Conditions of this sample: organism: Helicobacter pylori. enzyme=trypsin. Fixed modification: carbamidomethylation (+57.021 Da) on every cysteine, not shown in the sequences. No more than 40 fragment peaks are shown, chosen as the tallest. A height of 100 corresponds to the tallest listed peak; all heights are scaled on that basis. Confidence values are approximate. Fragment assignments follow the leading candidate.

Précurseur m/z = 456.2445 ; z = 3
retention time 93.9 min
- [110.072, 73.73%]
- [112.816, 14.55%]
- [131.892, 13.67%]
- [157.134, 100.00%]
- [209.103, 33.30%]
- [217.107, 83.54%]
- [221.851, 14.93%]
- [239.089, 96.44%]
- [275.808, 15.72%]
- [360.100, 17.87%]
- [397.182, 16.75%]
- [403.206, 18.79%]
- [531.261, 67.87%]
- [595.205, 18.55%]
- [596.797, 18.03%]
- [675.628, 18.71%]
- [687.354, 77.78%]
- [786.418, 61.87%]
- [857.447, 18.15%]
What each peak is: 403.206 y3 +NNR, 531.261 y4 +Q, 687.354 y6 +GV, 786.418 y7 +V, 857.447 y8 +A, 596.797 b12++, 157.134 a2, 209.103 int. HA, 397.182 int. TSHA, 110.072 imm H
Top hit: ALTSHAVGVQNNR
Certainty: confident, 99%
Other possibilities: none close
PTMs: none | Mass error: +0.3 ppm | Cleavages seen: 6 of 12 | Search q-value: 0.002 | From protein: Flagellin B (flaB, Q07911) | Peptide ends: one end was not made by the enzyme | Order not shown by the fragments: A1-H5, G8-V9